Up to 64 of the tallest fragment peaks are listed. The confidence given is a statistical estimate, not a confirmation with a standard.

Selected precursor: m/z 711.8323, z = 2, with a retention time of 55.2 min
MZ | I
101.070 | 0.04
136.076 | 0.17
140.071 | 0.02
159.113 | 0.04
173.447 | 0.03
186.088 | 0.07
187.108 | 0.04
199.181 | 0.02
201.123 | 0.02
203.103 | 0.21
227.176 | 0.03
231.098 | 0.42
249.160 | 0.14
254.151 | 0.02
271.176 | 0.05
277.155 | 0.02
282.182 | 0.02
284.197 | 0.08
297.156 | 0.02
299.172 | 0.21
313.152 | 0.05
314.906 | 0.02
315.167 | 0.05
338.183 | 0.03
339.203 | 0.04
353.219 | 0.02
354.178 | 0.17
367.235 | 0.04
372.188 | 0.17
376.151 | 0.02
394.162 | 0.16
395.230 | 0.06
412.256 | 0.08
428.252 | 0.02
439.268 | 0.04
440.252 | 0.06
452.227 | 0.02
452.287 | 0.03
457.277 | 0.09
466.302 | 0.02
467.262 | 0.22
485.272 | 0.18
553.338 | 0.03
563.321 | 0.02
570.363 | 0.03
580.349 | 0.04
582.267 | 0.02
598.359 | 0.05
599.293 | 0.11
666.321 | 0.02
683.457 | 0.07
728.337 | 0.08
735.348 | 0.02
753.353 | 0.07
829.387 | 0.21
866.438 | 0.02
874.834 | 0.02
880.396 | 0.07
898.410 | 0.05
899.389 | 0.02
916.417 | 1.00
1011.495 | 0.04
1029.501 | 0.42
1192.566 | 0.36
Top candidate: TEYISTEFNRY
Reliability: 0.99
Runners-up: none found
Molecular formula: C64H91N15O22
Monoisotopic mass: 1421.6463 Da
Precursor error: +2.6 ppm
Backbone bonds with an ion: 8 of 10
Protein: RNA polymerase II-associated factor 1 homolog (PAF1, Q8N7H5)
Protein positions: 134-144
Taxon: Homo sapiens
Stretches of unproven order: T1-E2, R10-Y11
Fragment annotation:
136.076,Imm-Y
201.123,int. IS
203.103,a2
231.098,b2
249.160,int. YI-CO
277.155,int. YI
338.183,y2
376.151,b3-H2O
394.162,b3
452.227,y3
582.267,y4-NH3
599.293,y4
728.337,y5
829.387,y6
898.410,y7-H2O
899.389,y7-NH3
916.417,y7
1011.495,y8-H2O
1029.501,y8
1192.566,y9

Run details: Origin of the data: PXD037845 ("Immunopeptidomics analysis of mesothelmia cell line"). The sample derives from Homo sapiens. No protease step here; the peptides were measured undigested. Instrument for these spectra: Orbitrap Fusion.